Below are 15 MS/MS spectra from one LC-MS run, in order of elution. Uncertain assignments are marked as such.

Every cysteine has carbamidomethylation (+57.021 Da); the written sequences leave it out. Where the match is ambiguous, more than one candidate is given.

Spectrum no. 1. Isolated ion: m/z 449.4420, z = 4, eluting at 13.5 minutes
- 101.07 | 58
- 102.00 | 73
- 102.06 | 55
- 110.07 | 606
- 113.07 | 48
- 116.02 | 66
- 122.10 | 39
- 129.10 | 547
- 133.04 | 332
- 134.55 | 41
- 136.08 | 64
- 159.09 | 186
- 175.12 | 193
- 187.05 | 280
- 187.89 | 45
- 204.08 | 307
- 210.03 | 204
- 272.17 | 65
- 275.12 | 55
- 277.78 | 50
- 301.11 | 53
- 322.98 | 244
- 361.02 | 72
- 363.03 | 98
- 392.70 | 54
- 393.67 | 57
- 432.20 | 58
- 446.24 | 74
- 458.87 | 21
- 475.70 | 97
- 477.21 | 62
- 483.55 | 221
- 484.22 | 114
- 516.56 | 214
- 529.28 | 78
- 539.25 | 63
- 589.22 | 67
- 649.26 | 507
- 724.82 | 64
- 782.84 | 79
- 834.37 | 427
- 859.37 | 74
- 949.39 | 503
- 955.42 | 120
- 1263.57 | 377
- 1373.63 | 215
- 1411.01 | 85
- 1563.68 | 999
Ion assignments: 175.12 y1 +R; 272.17 y2 +P; 432.20 y3 +C; 649.26 y5 +GC; 834.37 y7 +GK; 949.39 y8 +D; 539.25 y9 2+ +K; 1263.57 y10 +W; 483.55 y12 3+ +GQ; 1563.68 y13 +N(+0.98); 1373.63 y11-H2O; 133.04 a1; 204.08 a2; 301.11 internal-N(+0.98)GQ; 101.07 immonium Q; 159.09 immonium W
Assignment: CAN(+0.98)GQWKDGKGCCPR
Chance of being right: 85%
Other contenders: none of these (confidence 15%)
Modified residues: deamidation on N3
Intensity explained: 54%
Protein's organism: Acanthamoeba castellanii

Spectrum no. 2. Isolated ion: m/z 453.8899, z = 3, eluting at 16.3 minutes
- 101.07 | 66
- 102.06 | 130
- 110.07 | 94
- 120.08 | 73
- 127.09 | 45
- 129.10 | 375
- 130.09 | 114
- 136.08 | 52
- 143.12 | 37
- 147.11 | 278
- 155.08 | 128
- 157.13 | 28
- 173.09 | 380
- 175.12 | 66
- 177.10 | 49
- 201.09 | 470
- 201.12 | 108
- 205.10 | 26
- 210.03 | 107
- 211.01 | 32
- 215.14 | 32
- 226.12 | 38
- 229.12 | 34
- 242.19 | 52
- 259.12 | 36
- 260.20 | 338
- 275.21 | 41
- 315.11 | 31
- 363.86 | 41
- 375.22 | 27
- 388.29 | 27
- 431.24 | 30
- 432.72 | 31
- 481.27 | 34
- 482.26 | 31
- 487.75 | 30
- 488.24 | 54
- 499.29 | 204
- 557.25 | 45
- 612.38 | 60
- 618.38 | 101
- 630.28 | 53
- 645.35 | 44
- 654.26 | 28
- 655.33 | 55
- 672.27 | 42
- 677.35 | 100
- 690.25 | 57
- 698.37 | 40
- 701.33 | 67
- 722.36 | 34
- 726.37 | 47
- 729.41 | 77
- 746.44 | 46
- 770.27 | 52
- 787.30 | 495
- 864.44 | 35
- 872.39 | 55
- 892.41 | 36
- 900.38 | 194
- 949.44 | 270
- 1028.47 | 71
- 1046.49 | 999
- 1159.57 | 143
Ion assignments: 147.11 y1 +K; 260.20 y2 +I; 375.22 y3 +D; 892.41 y7; 949.44 y8 +G; 1046.49 y9 +P; 1159.57 y10 +L; 201.09 b2 +AE; 129.10 y1-H2O; 130.09 y1-NH3; 242.19 y2-H2O; 1028.47 y9-H2O; 173.09 a2; 127.09 internal-PG-CO; 155.08 internal-PG; 201.12 internal-DI-CO; 229.12 internal-DI; 315.11 internal-PGC; 557.25 internal-PGCNK; 672.27 internal-PGCNKD; 102.06 immonium E
Assignment: AELPGCNKDDIK
Chance of being right: 99%
Modified residues: only the fixed ones
Intensity explained: 59%
Protein's organism: Acanthamoeba castellanii

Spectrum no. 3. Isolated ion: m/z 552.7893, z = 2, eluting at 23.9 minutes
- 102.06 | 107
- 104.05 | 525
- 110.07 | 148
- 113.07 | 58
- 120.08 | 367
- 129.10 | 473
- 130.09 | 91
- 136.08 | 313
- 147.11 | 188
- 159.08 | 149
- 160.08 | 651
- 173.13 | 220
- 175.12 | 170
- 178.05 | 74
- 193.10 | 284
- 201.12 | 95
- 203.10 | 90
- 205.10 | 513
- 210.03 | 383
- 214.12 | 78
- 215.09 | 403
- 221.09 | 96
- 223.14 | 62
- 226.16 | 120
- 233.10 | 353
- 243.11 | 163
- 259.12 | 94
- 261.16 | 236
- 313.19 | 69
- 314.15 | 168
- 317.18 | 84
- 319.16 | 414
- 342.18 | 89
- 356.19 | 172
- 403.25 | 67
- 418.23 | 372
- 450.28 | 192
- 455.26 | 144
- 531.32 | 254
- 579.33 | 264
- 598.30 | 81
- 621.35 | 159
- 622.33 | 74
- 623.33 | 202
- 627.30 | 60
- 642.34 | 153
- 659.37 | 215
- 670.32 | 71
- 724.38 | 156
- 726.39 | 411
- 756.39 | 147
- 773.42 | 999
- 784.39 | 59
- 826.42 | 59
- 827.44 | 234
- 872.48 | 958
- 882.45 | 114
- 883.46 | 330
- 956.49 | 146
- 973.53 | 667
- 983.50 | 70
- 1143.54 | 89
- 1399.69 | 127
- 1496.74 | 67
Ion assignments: 147.11 y1 +K; 319.16 y3 +GD; 418.23 y4 +V; 531.32 y5 +L; 659.37 y6 +Q; 773.42 y7 +N; 872.48 y8 +V; 973.53 y9 +T; 233.10 b2 +MT; 129.10 y1-H2O; 130.09 y1-NH3; 642.34 y6-NH3; 756.39 y7-NH3; 215.09 b2-H2O; 314.15 b3-H2O; 670.32 b6-NH3; 205.10 a2; 173.13 internal-TV-CO; 201.12 internal-TV; 214.12 internal-VN; 243.11 internal-NQ; 342.18 internal-VNQ; 356.19 internal-NQL; 455.26 internal-VNQL; 104.05 immonium M
Assignment: MTVNQLVGDK
Chance of being right: 99%
Modified residues: none
Intensity explained: 55%
Protein's organism: Acanthamoeba castellanii

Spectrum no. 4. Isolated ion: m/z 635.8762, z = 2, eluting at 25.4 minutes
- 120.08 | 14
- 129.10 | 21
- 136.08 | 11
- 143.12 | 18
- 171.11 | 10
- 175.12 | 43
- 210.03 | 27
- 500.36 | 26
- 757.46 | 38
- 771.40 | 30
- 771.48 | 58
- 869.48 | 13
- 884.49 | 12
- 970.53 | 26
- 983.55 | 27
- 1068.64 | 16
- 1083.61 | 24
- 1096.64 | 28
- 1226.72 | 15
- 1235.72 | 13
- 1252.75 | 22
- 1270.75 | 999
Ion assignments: 175.12 y1 +R; 500.36 y4 +IVI; 771.48 y6 +RD; 171.11 b2 +GI; 771.40 b7; 884.49 b8 +I; 983.55 b9 +V; 1096.64 b10 +I; 869.48 y7-NH3; 970.53 y8-NH3; 1083.61 y9-NH3; 143.12 a2; 1068.64 a10; 1270.75 p
Assignment: GILTDRDIVIR
Chance of being right: 99%
Modified residues: none
Intensity explained: 89%
Protein's organism: Acanthamoeba castellanii

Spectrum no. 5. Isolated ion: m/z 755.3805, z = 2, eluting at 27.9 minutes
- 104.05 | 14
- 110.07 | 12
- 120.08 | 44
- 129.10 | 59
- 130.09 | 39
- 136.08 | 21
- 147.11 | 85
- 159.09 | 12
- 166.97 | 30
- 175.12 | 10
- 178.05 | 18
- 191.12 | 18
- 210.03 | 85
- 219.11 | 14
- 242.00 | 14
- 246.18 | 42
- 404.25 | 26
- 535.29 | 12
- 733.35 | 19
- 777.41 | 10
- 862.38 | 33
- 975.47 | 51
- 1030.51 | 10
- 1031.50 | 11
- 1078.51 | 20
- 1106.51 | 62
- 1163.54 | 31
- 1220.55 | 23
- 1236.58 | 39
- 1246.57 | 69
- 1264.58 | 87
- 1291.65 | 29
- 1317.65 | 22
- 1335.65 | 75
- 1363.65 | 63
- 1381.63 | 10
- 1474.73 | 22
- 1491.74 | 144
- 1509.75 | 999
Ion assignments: 147.11 y1 +K; 404.25 y4 +GSI; 535.29 y5 +M; 777.41 y7 +EL; 1291.65 y11; 219.11 b2 +FA; 733.35 b6; 862.38 b7 +E; 975.47 b8 +L; 1106.51 b9 +M; 1163.54 b10 +G; 1363.65 b12 +SI; 129.10 y1-H2O; 130.09 y1-NH3; 1031.50 y9-NH3; 191.12 a2; 1078.51 a9; 1335.65 a12; 1509.75 p; 104.05 immonium M; 120.08 immonium F; 159.09 immonium W
Assignment: FAGWRDELMGSIK
Chance of being right: 75%
Other contenders: none of these (confidence 25%)

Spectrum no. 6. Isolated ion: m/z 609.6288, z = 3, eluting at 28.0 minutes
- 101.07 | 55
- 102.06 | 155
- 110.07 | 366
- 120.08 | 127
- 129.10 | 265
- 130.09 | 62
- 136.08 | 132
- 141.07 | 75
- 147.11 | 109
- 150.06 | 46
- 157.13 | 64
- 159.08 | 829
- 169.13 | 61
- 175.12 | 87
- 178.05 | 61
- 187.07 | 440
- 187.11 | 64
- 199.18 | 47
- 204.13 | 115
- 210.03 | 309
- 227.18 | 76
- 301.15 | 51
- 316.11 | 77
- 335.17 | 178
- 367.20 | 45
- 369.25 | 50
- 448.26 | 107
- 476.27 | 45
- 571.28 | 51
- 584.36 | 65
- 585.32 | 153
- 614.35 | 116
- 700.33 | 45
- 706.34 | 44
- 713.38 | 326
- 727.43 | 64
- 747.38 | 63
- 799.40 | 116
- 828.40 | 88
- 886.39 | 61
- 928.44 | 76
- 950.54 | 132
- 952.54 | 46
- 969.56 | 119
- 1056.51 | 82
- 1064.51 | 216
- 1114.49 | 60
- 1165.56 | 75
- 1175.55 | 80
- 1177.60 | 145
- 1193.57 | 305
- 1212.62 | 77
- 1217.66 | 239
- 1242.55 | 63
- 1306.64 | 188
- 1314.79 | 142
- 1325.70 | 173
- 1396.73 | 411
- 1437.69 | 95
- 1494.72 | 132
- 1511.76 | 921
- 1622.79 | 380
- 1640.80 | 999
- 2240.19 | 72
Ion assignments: 147.11 y1 +K; 204.13 y2 +G; 335.17 y3 +M; 448.26 y4 +L; 585.32 y5 +H; 713.38 y7 +GA; 828.40 y8 +D; 1056.51 y10 +DL; 1212.62 y11 +R; 1511.76 y14 +D(+14.02)AV; 1640.80 y15 +E; 571.28 y16 3+ +A; 187.07 b2 +DA; 316.11 b3 +E; 886.39 b8; 1114.49 b10 +LD; 1242.55 b12 +GA; 129.10 y1-H2O; 130.09 y1-NH3; 187.11 y2-NH3; 1494.72 y14-NH3; 747.38 y14-H2O 2+; 1622.79 y15-H2O; 159.08 a2; 102.06 immonium E; 110.07 immonium H
Assignment: DAED(+14.02)AVRDLDGAHLMGK
Chance of being right: 65%
Other contenders: DAEDAVR(+14.02)DLDGAHLMGK (confidence 15%); none of these (confidence 20%)
The doubt is over which residue is modified.

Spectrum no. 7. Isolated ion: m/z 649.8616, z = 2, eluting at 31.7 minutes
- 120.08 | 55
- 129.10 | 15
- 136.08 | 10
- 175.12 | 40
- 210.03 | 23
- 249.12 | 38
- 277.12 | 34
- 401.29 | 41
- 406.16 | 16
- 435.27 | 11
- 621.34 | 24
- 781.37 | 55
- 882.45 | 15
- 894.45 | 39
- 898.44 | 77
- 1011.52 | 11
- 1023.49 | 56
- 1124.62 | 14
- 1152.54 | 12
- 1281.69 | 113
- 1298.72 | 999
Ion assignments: 175.12 y1 +R; 401.29 y3 +LL; 898.44 b8; 1011.52 b9 +L; 1124.62 b10 +L; 1298.72 p
Assignment: RDNNLLGDLLR
Chance of being right: 75%
Other contenders: none of these (confidence 25%)

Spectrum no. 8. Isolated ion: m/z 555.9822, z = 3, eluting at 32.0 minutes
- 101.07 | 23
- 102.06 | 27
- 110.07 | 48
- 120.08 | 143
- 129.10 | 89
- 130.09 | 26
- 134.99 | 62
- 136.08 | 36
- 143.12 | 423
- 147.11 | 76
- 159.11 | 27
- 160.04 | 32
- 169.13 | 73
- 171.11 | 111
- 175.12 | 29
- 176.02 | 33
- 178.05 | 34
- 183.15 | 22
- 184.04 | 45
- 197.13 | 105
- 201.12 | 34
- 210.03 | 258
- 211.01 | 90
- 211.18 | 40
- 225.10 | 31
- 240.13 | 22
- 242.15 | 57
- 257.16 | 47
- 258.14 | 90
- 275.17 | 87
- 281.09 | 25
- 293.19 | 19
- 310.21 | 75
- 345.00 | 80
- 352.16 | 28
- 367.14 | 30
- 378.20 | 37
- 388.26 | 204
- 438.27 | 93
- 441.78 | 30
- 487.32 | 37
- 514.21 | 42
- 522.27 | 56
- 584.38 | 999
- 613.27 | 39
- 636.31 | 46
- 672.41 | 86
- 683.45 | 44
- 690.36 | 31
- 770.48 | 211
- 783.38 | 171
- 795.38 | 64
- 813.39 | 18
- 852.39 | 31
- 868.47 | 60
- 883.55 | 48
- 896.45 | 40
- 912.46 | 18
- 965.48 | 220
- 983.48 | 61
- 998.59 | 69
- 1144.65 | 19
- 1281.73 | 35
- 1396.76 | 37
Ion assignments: 147.11 y1 +K; 275.17 y2 +Q; 388.26 y3 +L; 487.32 y4 +V; 584.38 y5 +P; 683.45 y6 +V; 770.48 y7 +S; 883.55 y8 +L; 1144.65 y10 +NF; 1281.73 y11 +H; 1396.76 y12 +N(+0.98); 171.11 b2 +GL; 522.27 b5 +VN(+0.98)H; 636.31 b6 +N; 783.38 b7 +F; 896.45 b8 +L; 983.48 b9 +S; 129.10 y1-H2O; 130.09 y1-NH3; 257.16 y2-H2O; 258.14 y2-NH3; 690.36 y12-NH3 2+; 965.48 b9-H2O; 143.12 a2; 868.47 a8; 169.13 internal-VP-CO; 197.13 internal-VP; 201.12 internal-LS; 242.15 internal-LQ; 310.21 internal-PVL; 352.16 internal-VN(+0.98)H; 367.14 internal-N(+0.98)HN; 438.27 internal-PVLQ; 514.21 internal-N(+0.98)HNF; 101.07 immonium Q; 110.07 immonium H; 120.08 immonium F
Assignment: GLVN(+0.98)HNFLSVPVLQK
Chance of being right: 95%
Modified residues: deamidation on N4
Intensity explained: 75%
Protein's organism: Acanthamoeba castellanii

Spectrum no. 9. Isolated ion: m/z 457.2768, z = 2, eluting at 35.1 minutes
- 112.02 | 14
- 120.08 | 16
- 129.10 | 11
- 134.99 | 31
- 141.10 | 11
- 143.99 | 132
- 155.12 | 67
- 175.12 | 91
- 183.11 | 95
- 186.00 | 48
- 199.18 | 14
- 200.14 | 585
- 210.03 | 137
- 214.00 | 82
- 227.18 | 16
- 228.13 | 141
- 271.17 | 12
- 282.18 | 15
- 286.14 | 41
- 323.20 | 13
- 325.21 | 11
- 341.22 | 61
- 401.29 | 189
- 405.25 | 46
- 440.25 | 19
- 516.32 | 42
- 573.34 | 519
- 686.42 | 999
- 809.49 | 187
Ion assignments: 175.12 y1 +R; 401.29 y3 +LL; 516.32 y4 +D; 573.34 y5 +G; 686.42 y6 +L; 228.13 b2 +NL; 341.22 b3 +L; 271.17 y2-NH3; 323.20 b3-H2O; 200.14 a2; 199.18 internal-LL-CO; 227.18 internal-LL; 286.14 internal-LGD
Assignment: NLLGDLLR
Chance of being right: 99%
Modified residues: none
Intensity explained: 75%
Protein's organism: Acanthamoeba castellanii

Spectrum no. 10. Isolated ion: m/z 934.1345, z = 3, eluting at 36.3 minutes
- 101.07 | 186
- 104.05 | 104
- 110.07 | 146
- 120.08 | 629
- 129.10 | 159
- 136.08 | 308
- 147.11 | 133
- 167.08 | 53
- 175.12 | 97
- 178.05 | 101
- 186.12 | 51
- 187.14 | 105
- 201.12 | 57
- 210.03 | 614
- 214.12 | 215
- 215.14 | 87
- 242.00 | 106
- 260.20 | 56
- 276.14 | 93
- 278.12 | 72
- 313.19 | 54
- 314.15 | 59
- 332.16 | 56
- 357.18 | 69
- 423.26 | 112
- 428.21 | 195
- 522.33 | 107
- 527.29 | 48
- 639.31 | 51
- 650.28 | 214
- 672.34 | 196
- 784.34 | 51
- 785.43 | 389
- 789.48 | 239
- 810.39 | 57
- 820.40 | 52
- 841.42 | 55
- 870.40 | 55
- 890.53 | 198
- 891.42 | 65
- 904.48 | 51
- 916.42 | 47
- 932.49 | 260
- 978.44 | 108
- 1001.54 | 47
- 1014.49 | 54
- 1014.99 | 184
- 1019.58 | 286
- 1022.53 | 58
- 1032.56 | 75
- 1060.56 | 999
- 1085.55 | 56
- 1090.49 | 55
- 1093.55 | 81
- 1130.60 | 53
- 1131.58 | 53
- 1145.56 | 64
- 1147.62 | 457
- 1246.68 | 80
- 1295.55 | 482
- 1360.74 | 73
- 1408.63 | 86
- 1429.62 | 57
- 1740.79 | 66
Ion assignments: 147.11 y1 +K; 260.20 y2 +I; 423.26 y3 +Y; 522.33 y4 +V; 789.48 y7 +PAV; 890.53 y8 +T; 1019.58 y9 +E; 1147.62 y10 +Q; 1360.74 y12 +NV; 214.12 b2 +VN; 313.19 b3 +V; 428.21 b4 +D; 672.34 b6 +ML; 129.10 y1-H2O; 1130.60 y10-NH3; 870.40 b8-H2O; 186.12 a2; 357.18 internal-VQE; 101.07 immonium Q; 104.05 immonium M; 136.08 immonium Y
Assignment: VNVDMLTDVAAM(+15.99)YNVQETPAVVYIK at M+1
Chance of being right: 98%
Modified residues: oxidation on M12
Intensity explained: 35%
Protein's organism: Acanthamoeba castellanii

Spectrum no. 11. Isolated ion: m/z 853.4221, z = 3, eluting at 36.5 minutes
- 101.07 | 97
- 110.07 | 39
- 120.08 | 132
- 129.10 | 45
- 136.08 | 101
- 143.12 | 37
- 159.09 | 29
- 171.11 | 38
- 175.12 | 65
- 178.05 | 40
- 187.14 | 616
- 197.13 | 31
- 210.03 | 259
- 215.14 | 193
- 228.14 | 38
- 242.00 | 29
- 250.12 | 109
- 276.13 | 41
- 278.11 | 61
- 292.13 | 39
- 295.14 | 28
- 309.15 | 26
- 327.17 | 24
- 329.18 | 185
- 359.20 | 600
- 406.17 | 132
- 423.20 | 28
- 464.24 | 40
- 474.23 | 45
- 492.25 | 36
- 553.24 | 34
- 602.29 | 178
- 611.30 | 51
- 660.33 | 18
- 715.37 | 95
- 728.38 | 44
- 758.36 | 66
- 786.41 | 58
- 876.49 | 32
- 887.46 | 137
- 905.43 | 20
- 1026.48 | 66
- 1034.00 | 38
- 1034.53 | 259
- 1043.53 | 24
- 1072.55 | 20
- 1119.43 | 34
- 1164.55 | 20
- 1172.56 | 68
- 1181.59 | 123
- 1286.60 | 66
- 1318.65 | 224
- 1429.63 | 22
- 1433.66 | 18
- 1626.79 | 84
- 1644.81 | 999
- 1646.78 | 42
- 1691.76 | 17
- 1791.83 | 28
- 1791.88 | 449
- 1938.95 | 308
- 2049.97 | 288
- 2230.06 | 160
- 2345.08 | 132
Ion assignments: 175.12 y1 +R; 359.20 y3 +PS; 474.23 y4 +D; 602.29 y6 +GA; 715.37 y7 +L; 786.41 y8 +A; 887.46 y9 +T; 1034.53 y10 +F; 1181.59 y11 +F; 1318.65 y12 +H; 1644.81 y15 +PTQ; 1791.88 y16 +F; 1938.95 y17 +F; 1034.00 y18 2+ +Q; 2230.06 y19 +Y; 1172.56 y20 2+ +N; 215.14 b2 +TI; 329.18 b3 +N; 492.25 b4 +Y; 1626.79 y15-H2O; 2049.97 y18-NH3; 197.13 b2-H2O; 187.14 a2; 143.12 internal-LG-CO; 171.11 internal-LG; 228.14 internal-IN; 250.12 internal-NY-CO; 276.13 internal-QF; 278.11 internal-NY; 292.13 internal-YQ; 309.15 internal-PTQ-H2O; 327.17 internal-PTQ; 406.17 internal-NYQ; 423.20 internal-QFF; 553.24 internal-NYQF; 758.36 internal-PTQHFF; 101.07 immonium Q; 110.07 immonium H; 120.08 immonium F; 136.08 immonium Y
Assignment: TINYQFFPTQHFFTALGADPSR
Chance of being right: 99%
Modified residues: none
Intensity explained: 85%
Protein's organism: Acanthamoeba castellanii

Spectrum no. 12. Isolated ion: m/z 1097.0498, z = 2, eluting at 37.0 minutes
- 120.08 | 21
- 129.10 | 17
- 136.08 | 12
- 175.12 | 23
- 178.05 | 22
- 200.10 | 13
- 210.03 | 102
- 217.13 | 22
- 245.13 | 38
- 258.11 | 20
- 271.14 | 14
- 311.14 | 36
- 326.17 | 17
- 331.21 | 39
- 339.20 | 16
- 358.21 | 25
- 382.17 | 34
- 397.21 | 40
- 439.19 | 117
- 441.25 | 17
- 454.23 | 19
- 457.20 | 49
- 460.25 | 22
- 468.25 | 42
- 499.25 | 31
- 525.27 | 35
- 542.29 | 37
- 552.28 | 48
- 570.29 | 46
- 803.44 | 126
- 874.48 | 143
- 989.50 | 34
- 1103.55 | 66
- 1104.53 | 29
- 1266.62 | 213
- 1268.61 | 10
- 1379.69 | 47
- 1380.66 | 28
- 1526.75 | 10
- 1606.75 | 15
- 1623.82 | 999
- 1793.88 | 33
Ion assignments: 175.12 y1 +R; 331.21 y3 +GV; 460.25 y4 +E; 803.44 y7 +PFV; 874.48 y8 +A; 989.50 y9 +D; 1103.55 y10 +N; 552.28 y10 2+; 1266.62 y11 +Y; 1379.69 y12 +I; 1526.75 y13 +F; 1623.82 y14 +P; 258.11 b3 +E(+14.02)GG; 457.20 b6 +AAG; 570.29 b7 +L; 542.29 y5-NH3; 311.14 b4-H2O; 382.17 b5-H2O; 439.19 b6-H2O; 200.10 internal-GAA; 217.13 internal-PF-CO; 245.13 internal-PF; 339.20 internal-AGLP; 358.21 internal-LPF; 120.08 immonium F; 136.08 immonium Y
Assignment: E(+14.02)GGAAGLPFIYNDAPFVEGVR
Chance of being right: 85%
Other contenders: none of these (confidence 15%)
Modified residues: methylation on E1
Intensity explained: 83%
Protein's organism: Acanthamoeba castellanii

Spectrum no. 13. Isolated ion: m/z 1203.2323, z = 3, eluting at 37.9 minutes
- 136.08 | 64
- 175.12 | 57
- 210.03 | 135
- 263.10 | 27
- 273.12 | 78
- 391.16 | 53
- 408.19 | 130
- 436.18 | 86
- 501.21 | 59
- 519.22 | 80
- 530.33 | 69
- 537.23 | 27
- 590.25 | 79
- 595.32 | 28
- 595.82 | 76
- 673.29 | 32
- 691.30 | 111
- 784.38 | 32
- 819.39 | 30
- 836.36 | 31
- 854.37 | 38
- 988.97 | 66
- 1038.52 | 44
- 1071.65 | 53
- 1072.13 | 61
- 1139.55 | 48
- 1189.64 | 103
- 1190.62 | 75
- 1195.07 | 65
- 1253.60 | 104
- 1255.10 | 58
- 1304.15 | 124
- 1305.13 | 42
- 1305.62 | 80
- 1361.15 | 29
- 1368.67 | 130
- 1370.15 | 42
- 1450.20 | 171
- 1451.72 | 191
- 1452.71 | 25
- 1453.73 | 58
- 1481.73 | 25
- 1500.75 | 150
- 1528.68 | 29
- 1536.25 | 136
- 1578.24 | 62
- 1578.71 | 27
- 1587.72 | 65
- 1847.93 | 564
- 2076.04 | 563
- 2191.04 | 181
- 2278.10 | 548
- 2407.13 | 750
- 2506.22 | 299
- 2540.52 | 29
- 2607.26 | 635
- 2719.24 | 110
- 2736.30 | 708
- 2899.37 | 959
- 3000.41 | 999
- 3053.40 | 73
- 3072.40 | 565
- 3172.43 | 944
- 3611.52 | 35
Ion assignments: no ion series assigned
Assignment: not identified

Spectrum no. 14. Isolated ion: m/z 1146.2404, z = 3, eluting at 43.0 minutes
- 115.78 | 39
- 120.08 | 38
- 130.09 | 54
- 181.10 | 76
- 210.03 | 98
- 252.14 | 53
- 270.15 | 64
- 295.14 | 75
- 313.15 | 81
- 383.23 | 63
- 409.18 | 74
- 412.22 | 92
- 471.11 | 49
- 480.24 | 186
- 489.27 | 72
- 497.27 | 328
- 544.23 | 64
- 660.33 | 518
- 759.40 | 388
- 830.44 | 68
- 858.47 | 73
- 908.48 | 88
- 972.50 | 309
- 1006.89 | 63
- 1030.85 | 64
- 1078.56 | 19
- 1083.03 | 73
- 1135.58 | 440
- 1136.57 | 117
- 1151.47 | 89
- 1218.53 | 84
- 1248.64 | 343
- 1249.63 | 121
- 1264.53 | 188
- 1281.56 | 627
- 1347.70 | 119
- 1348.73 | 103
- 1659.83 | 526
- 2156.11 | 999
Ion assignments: 489.27 y4; 660.33 y6 +GN; 759.40 y7 +V; 858.47 y8 +V; 972.50 y9 +N; 1135.58 y10 +Y; 1248.64 y11 +I; 1347.70 y12 +V; 1659.83 y15 +PSQ; 830.44 y15 2+; 2156.11 y20; 1078.56 y20 2+; 544.23 b6; 1281.56 b12; 130.09 y1-NH3; 1151.47 b11-NH3; 1264.53 b12-NH3; 270.15 internal-PTA; 295.14 internal-PSQ-H2O; 313.15 internal-PSQ; 383.23 internal-IPTA; 412.22 internal-LNPS; 497.27 internal-PTALN; 120.08 immonium F
Assignment: GSGDINFSNFEIPTALNPSQVIYNVVGNN(+0.98)NIK
Chance of being right: 40%
Other contenders: GSGDINFSNFEIPTALNPSQVIYNVVGNNN(+0.98)IK (confidence 40%); GSGDINFSNFEIPTALNPSQVIYNVVGN(+0.98)NNIK (confidence 5%)
The doubt is over which residue is modified.
Protein's organism: Acanthamoeba castellanii

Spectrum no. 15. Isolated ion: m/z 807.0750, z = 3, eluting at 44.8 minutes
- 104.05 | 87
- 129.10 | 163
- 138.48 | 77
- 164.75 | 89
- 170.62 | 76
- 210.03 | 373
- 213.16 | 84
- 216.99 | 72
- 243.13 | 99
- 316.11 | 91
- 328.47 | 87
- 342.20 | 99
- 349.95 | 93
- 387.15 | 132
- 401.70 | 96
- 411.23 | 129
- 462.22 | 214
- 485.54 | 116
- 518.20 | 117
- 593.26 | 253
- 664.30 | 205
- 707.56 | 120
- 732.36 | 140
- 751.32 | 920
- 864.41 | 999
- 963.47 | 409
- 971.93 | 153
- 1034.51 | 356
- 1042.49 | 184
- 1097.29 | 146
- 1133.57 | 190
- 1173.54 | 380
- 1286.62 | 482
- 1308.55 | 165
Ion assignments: 462.22 y4; 593.26 y5 +M; 664.30 y6 +A; 751.32 y7 +S; 864.41 y8 +L; 963.47 y9 +V; 1034.51 y10 +A; 1133.57 y11 +V; 1042.49 b10; 1173.54 b11 +M; 1286.62 b12 +I; 129.10 y1-H2O; 411.23 b4-NH3; 213.16 internal-IV; 316.11 internal-GEE; 387.15 internal-N(+0.98)GVD; 104.05 immonium M
Assignment: IKDAVEN(+0.98)GVDMIVAVLSAMGEEK
Chance of being right: 75%
Other contenders: none of these (confidence 25%)

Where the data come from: Organism(s): Acanthamoeba castellanii str. Neff. Sample details: strain: Neff; material: purified mature cyst walls. Peptides were generated by digestion with trypsin.